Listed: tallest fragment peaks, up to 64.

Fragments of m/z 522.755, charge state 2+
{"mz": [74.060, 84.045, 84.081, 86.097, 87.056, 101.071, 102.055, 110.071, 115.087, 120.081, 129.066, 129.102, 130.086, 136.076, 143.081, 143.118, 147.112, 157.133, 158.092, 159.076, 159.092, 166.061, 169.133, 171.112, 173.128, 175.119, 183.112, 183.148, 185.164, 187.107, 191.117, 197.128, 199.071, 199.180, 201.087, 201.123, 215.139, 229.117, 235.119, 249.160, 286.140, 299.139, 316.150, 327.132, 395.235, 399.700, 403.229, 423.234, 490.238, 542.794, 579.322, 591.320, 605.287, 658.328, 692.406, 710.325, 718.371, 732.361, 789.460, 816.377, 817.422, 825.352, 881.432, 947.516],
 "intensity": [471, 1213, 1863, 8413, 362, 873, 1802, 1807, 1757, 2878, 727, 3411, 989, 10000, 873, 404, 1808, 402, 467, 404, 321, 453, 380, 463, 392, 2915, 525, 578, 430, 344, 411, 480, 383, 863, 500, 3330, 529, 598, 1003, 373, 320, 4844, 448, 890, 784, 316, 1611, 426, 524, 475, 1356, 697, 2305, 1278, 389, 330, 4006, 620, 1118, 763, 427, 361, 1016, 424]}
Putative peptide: YYLSDLDR - 0.99
Calculated monoisotopic mass: 1043.4924 Da | Matched intensity: 51% | Backbone bonds with an ion: 5 of 7 | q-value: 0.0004 | Precursor neutral mass: 1043.495 Da
Identified fragments:
86.097,immonium L/I
136.076,immonium Y
158.092,y1-NH3
173.128,internal-LS-CO
175.119,y1
183.112,internal-LS-H2O
201.123,internal-LS
229.117,internal-DL
299.139,a2
316.150,internal-LSD
327.132,b2
403.229,y3
605.287,y5
718.371,y6
881.432,y7

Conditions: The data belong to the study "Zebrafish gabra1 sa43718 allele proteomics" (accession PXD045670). Sample species: Danio rerio. Sample conditions: material: whole brain homogenate. Protein digestion was performed with trypsin. Spectra were acquired on Q Exactive.